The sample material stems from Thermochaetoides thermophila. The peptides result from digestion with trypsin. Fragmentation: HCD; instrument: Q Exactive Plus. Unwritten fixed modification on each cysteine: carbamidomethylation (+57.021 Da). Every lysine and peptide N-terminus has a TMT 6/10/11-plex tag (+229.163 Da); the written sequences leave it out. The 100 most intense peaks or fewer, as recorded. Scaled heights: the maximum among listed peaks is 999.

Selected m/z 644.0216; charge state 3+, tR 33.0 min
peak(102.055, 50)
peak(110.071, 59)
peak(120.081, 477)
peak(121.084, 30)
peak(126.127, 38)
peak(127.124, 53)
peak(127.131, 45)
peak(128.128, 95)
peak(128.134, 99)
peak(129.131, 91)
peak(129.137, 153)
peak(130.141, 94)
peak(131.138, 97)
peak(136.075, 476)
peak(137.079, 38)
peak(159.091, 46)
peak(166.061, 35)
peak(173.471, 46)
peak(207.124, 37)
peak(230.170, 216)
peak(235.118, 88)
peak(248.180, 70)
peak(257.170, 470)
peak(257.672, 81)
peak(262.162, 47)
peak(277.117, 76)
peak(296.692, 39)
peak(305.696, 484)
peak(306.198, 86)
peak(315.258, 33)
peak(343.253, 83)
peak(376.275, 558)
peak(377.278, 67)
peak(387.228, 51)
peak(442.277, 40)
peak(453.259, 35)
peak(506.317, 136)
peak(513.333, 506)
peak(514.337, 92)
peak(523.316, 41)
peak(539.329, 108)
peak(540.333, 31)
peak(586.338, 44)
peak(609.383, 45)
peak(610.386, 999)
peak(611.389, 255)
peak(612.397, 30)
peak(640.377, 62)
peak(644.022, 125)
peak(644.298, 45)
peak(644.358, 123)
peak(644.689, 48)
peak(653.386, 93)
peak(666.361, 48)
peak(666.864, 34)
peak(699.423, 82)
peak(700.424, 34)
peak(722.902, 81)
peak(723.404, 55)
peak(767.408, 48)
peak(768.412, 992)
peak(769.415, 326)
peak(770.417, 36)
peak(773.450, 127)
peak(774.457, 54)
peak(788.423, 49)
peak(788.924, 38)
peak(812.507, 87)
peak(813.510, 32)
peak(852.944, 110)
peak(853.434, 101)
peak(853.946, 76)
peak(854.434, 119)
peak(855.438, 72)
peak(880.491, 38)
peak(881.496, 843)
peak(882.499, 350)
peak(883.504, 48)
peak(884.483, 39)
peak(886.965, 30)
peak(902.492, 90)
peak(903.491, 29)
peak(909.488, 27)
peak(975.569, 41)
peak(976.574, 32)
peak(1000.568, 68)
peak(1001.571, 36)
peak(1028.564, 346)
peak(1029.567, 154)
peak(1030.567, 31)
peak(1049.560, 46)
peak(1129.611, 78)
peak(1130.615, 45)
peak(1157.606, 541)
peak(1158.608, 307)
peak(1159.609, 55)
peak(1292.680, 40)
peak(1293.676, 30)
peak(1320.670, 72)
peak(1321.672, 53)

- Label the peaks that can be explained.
  y1 376.28
y2 513.33
y2^2 257.17
y3 610.39
y3^2 305.70
y4 773.45
y4^2 387.23
y5 902.49
y6 1049.56
b1 343.25
b2 506.32
b3 653.39
b4 768.41
b5 881.50
b6 1028.56
b7 1157.61
b8 1320.67
y5-H2O 884.48
a1 315.26
a6 1000.57
a7 1129.61
a8 1292.68
parent^3 644.02
int PH-CO 207.12
int PH 235.12
int FE 277.12
imm E 102.06
imm H 110.07
imm F 120.08
imm Y 136.08
intact tag 230.17
reporter ion 126.13
reporter ion 127.12
reporter ion 127.13
reporter ion 128.13
reporter ion 128.13
reporter ion 129.13
reporter ion 129.14
reporter ion 130.14
reporter ion 131.14
imm F 13C 121.08
imm Y 13C 137.08
y2^2 13C 257.67
y3^2 13C 306.20
y1 13C 377.28
y2 13C 514.34
y3 13C 611.39
y3 13C2 612.40
parent^3 13C 644.36
parent^3 13C2 644.69
b4 13C 769.42
b4 13C2 770.42
y4 13C 774.46
b5 13C 882.50
b5 13C2 883.50
y5 13C 903.49
a6 13C 1001.57
b6 13C 1029.57
b6 13C2 1030.57
a7 13C 1130.62
b7 13C 1158.61
b7 13C2 1159.61
a8 13C 1293.68
b8 13C 1321.67

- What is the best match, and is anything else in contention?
  LYFDLFEYPHK, 99%